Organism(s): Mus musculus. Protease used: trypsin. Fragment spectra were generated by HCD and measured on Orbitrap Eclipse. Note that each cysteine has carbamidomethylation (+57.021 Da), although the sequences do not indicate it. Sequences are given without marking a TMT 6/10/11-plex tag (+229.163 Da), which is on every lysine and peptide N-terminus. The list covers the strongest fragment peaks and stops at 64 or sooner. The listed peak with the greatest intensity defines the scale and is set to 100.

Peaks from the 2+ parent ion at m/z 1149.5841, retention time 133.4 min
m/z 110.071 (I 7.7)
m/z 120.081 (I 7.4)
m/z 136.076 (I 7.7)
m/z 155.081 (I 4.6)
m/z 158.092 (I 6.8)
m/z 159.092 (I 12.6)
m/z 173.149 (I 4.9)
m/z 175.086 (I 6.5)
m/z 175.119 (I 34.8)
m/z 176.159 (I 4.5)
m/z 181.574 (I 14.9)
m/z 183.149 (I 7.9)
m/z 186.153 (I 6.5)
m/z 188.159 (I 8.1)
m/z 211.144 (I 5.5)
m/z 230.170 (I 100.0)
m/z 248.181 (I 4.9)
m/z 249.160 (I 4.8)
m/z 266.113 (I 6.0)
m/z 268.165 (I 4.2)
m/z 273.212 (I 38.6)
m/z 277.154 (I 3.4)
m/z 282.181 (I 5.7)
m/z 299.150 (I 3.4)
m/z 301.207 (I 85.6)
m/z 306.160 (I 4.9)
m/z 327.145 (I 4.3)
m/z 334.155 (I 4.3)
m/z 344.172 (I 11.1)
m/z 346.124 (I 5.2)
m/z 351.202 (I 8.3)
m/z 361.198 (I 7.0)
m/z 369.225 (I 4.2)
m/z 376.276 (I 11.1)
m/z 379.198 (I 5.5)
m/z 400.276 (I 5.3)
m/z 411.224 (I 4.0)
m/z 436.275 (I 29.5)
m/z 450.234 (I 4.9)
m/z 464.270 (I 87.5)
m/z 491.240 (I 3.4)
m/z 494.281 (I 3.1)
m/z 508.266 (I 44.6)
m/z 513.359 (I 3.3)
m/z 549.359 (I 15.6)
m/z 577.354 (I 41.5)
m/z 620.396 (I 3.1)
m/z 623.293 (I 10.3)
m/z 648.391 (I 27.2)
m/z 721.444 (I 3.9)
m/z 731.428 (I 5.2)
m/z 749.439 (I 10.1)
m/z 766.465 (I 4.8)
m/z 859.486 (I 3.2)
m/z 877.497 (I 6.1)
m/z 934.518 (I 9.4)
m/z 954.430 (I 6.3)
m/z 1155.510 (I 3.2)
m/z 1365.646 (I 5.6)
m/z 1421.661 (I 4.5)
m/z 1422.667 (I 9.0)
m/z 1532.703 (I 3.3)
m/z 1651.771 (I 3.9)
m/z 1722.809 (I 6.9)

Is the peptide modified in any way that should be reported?
No reportable modification.

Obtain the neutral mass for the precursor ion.
The m/z less the proton mass (1.00728), all multiplied by 2, is 2297.154 Da.

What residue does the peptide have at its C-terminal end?
R, arginine.

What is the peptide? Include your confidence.
AYIATQGPLAETTEDFWR
Confidence: confident

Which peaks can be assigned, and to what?
immonium F at 120.081; immonium Y at 136.076; int(GP) at 155.081; y1-NH3 at 158.092; immonium W at 159.092; y1 at 175.119; int(PL-CO) at 183.149; int(PL) at 211.144; whole tag at 230.170; int(YI-CO) at 249.160; int(GPL) at 268.165; a1 at 273.212; int(YI) at 277.154; int(PLA) at 282.181; b1 at 301.207; int(FW-CO) at 306.160; int(FW) at 334.155; y2-NH3 at 344.172; int(TED) at 346.124; y2 at 361.198; int(PLAE) at 411.224; a2 at 436.275; b2 at 464.270; y3-NH3 at 491.240; y3 at 508.266; a3 at 549.359; b3 at 577.354; a4 at 620.396; y4 at 623.293; b4 at 648.391; a5 at 721.444; b5-H2O at 731.428; b5 at 749.439; b6-H2O at 859.486; b6 at 877.497; b7 at 934.518; y7 at 954.430; y12 at 1421.661; y13-NH3 at 1532.703

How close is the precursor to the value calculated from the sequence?
The error is +0.2 ppm, given a calculated m/z of 1149.5838.

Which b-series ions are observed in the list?
b1, b2, b3, b4, b5, b6 and b7.